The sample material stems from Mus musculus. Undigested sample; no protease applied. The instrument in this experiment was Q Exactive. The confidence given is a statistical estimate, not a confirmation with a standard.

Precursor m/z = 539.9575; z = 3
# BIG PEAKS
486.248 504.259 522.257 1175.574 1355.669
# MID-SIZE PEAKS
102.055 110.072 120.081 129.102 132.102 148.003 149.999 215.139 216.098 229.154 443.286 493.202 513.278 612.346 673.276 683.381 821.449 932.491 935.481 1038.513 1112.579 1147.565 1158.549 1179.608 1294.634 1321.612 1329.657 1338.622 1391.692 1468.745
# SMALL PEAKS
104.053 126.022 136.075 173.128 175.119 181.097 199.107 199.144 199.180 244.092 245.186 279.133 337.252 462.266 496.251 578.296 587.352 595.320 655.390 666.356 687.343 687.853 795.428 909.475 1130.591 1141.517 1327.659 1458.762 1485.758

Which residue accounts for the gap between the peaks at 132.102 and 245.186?
The observed gap, 113.084, agrees with the residue mass of leucine or isoleucine (L/I), 113.084.

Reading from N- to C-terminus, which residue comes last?
L/I, leucine or isoleucine.

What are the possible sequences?
NELRVAPEEHPTLL
Match probability: 99%

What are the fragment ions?
132.102: y1, 245.186: y2, 443.286: y4, 935.481: y8, 244.092: b2, 513.278: b4, 612.346: b5, 683.381: b6, 909.475: b8, 1038.513: b9, 1175.574: b10, 687.343: b12^2, 496.251: b4-NH3, 595.320: b5-NH3, 666.356: b6-NH3, 1158.549: b10-NH3, 1355.669: b12-H2O, 1468.745: b13-H2O, 216.098: a2, 655.390: a6, 493.202: internal PEEH, 102.055: immonium E, 110.072: immonium H

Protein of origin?
Actin, alpha skeletal muscle (Acta1, P68134), residues 94 to 107 (shared; other genes: 4).

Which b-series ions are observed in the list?
b2, b4, b5, b6, b8, b9, b10 and b12.

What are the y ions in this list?
y1, y2, y4 and y8.